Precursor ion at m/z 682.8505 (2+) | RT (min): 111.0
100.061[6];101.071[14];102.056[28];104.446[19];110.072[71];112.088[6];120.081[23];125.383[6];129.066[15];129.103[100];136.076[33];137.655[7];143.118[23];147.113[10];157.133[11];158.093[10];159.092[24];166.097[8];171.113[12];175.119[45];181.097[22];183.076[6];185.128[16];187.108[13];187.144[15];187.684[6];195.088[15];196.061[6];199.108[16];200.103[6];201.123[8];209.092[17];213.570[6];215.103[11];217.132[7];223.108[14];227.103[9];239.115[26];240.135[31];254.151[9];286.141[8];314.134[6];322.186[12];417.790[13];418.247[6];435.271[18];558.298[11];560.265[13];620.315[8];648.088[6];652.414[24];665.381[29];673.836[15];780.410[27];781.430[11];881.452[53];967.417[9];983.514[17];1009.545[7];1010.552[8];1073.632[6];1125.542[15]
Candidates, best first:
1. EPEKTDMVIFR (99%)
Calculated mass: 1363.6806 Da
Explained intensity: 31%
Backbone bonds with an ion: 8 of 10
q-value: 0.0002
From protein: Isocitrate dehydrogenase [NADP] (icd, A0ABR4RLH2)
Observed mass: 1363.686 Da
Residues whose order the peaks leave open: E1-P2, M7-V8
Explained peaks:
102.056 → a1
112.088 → imm. R-NH3
120.081 → imm. F
158.093 → y1-NH3
175.119 → y1
199.108 → a2
209.092 → b2-H2O
227.103 → b2
322.186 → y2
418.247 → y3-NH3
435.271 → y3
665.381 → y5
673.836 → precursor-H2O^2
780.410 → y6
881.452 → y7
1009.545 → y8
1010.552 → y8 iso1

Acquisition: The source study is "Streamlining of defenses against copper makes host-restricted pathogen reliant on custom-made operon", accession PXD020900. In terms of species, the sample is from Bordetella bronchiseptica. Recorded for this sample: material: cells; medium: Stainer-Scholte medium. The digesting enzyme was trypsin. The mass spectrometer was Q Exactive.